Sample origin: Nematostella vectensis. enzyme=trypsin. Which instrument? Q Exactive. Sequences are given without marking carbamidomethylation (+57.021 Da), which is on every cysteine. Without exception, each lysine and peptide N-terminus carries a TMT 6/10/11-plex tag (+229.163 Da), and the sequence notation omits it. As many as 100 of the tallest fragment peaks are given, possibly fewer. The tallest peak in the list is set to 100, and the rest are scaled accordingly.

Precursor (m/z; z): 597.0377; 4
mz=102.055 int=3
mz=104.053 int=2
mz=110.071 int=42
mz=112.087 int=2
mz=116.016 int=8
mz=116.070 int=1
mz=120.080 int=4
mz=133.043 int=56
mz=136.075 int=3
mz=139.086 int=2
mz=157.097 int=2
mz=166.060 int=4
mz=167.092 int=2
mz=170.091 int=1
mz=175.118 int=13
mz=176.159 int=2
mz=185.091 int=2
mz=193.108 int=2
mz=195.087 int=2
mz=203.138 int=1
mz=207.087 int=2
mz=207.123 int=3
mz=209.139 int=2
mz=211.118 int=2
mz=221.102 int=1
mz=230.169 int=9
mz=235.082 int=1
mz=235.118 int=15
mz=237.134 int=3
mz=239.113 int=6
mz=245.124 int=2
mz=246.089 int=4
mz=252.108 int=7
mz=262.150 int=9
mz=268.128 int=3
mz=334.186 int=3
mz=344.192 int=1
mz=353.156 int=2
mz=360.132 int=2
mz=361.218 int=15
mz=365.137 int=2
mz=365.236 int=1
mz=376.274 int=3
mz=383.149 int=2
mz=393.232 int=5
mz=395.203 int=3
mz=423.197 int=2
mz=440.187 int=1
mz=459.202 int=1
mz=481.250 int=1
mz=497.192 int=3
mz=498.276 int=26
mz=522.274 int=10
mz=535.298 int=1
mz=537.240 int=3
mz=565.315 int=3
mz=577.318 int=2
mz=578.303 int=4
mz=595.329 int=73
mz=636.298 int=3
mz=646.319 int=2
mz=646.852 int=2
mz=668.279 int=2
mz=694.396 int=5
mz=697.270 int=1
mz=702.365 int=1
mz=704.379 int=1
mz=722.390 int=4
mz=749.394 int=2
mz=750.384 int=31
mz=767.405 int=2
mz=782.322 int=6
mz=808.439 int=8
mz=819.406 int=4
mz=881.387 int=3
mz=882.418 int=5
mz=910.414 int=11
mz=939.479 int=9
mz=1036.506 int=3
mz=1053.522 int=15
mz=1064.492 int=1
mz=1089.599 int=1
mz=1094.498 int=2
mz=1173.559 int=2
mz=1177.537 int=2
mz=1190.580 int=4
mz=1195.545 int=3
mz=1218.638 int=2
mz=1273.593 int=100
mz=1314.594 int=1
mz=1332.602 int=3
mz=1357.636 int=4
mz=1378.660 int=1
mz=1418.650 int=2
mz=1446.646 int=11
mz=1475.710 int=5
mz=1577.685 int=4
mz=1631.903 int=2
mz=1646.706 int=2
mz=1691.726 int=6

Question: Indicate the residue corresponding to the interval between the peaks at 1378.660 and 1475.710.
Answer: Subtraction gives 97.050, which matches the residue mass of proline (P) (97.053).

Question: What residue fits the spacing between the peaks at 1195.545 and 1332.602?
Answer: gap=137.057; residue=histidine (H); residue mass=137.059

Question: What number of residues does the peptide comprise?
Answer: 18 residues long.

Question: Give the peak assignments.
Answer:
- y1, 175.118
- y2, 262.150
- y3, 361.218
- y4, 498.276
- y5, 595.329
- y6, 694.396
- y7, 808.439
- y8, 939.479
- y9, 1053.522
- y10, 1190.580
- y11 2+, 646.319
- y12, 1378.660
- y13, 1475.710
- b1, 393.232
- b2, 522.274
- b4, 750.384
- b5, 910.414
- b7, 1094.498
- b8, 1195.545
- b9, 1332.602
- b10, 1446.646
- b11, 1577.685
- b12, 1691.726
- y2-NH3, 245.124
- y3-NH3, 344.192
- y4-NH3, 481.250
- y5-H2O, 577.318
- y5-NH3, 578.303
- y10-NH3, 1173.559
- b8-H2O, 1177.537
- b9-H2O, 1314.594
- a1, 365.236
- a4, 722.390
- a5, 882.418
- a10, 1418.650
- PS-CO internal, 157.097
- PS internal, 185.091
- PH-CO internal, 207.123
- HV-CO internal, 209.139
- TH-CO internal, 211.118
- TH-H2O internal, 221.102
- PH internal, 235.118
- HV internal, 237.134
- TH internal, 239.113
- NM internal, 246.089
- HN internal, 252.108
- VPH internal, 334.186
- THN internal, 353.156
- NMN internal, 360.132
- HNM internal, 383.149
- PSTH internal, 423.197
- STHN internal, 440.187
- NMNV internal, 459.202
- HNMN internal, 497.192
- PSTHN internal, 537.240
- PSTHNM internal, 668.279
- immonium E, 102.055
- immonium M, 104.053
- immonium H, 110.071
- immonium R-NH3, 112.087
- immonium C(cam), 133.043
- immonium Y, 136.075
- cleaved tag, 230.169

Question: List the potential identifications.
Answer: YEDICPSTHNMNVPHVSR
Confidence in the match: secure, 99%

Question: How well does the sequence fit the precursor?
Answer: The calculated m/z equals 597.0374; accordingly, the error equals +0.5 ppm.

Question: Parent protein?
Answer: Eukaryotic translation initiation factor 5A (NEMVEDRAFT_v1g176002, A7T0N1), residues 72 to 89.

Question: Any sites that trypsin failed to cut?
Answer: None present.

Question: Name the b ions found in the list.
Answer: b1, b2, b4, b5, b7, b8, b9, b10, b11 and b12.